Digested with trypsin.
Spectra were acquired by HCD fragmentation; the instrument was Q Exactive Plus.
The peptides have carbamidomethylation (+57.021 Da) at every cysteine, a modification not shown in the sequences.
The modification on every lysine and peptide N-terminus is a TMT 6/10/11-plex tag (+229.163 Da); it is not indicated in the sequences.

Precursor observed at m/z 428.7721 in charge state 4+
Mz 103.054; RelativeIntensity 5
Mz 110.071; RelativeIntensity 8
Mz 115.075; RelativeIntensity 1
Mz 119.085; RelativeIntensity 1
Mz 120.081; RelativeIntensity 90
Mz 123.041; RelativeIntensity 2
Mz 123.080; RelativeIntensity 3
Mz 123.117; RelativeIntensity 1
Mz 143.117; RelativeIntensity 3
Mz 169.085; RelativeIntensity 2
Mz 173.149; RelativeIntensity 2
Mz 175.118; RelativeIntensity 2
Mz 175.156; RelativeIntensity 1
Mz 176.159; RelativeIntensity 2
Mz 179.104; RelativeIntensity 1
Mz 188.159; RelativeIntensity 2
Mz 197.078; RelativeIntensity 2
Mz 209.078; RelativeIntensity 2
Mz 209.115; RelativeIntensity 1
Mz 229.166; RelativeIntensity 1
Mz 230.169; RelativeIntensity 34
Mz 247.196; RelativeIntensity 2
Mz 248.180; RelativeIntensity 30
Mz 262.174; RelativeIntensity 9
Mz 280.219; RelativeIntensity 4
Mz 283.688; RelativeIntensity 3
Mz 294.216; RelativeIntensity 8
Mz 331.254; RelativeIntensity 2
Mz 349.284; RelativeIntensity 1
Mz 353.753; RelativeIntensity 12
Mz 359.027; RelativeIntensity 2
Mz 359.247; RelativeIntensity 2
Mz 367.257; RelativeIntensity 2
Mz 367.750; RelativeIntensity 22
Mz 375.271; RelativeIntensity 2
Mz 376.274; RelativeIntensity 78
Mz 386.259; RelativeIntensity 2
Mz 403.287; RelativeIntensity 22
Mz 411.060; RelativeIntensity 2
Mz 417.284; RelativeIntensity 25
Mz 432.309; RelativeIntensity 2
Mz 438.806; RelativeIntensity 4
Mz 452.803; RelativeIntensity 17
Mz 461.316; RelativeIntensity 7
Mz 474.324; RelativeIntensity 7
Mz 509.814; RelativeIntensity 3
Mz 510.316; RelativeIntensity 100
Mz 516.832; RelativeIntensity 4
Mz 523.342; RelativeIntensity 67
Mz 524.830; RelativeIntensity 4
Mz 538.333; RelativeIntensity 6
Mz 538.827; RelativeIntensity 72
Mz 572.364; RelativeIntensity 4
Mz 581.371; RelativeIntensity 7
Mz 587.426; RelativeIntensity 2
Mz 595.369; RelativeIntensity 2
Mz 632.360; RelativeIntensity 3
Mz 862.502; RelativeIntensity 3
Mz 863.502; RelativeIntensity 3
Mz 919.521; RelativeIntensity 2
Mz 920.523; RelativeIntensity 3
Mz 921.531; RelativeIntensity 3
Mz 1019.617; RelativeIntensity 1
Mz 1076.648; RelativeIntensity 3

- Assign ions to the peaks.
  376.274 y1, 523.342 y2, 262.174 y2^2+, 587.426 b1, 294.216 b1^2+, 367.750 b2^2+, 417.284 b3^2+, 452.803 b4^2+, 1019.617 b5, 510.316 b5^2+, 1076.648 b6, 538.827 b6^2+, 595.369 b7^2+, 359.247 y1-NH3, 120.081 imm. F, 230.169 tag ion

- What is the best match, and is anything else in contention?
  KFVADGIFK
Match probability: 99%

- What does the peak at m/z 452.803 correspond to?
  The signal at m/z 452.803 is annotated b4^2+: the first 4 residues (KFVA), charge 2+.

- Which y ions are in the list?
  y1 and y2.

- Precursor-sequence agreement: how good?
  Against the calculated m/z of 428.7733, the error is -2.8 ppm.

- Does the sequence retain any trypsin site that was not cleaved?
  The chain stayed uncut after K1, which makes 1.